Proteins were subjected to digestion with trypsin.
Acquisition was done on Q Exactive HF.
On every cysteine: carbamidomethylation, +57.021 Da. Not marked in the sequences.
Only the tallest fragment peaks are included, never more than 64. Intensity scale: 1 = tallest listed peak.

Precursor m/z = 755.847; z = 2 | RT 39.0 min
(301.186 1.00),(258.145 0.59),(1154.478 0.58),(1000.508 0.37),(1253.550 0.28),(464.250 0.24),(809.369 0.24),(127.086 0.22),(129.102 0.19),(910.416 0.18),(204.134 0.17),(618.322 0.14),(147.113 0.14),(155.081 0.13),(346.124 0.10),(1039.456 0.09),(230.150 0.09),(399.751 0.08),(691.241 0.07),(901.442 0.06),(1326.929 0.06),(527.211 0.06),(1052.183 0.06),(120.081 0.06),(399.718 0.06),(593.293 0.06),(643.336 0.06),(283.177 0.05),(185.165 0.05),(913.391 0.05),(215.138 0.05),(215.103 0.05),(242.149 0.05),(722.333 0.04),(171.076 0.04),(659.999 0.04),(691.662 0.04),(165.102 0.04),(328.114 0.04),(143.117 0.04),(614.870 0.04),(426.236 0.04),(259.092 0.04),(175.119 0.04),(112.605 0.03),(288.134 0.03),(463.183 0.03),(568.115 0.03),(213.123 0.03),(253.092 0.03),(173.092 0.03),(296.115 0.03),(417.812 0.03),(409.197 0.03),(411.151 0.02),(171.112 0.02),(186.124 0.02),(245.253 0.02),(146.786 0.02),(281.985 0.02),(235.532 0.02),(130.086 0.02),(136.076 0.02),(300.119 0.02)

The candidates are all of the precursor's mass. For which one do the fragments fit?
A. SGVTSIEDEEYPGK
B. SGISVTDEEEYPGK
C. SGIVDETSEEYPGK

Answer: C

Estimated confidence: confident
Peak identities:
PG-CO internal 127.086
y1-H2O 129.102
y1-NH3 130.086
Imm-Y 136.076
GI-CO internal 143.117
y1 147.113
PG internal 155.081
GI internal 171.112
y2-H2O 186.124
y2 204.134
VD internal 215.103
a3 230.150
b3 258.145
EE internal 259.092
y3-H2O 283.177
y3 301.186
DET-H2O internal 328.114
DET internal 346.124
y4 464.250
y5 593.293
y6 722.333
y7 809.369
y8 910.416
y9 1039.456
y10 1154.478
y11 1253.550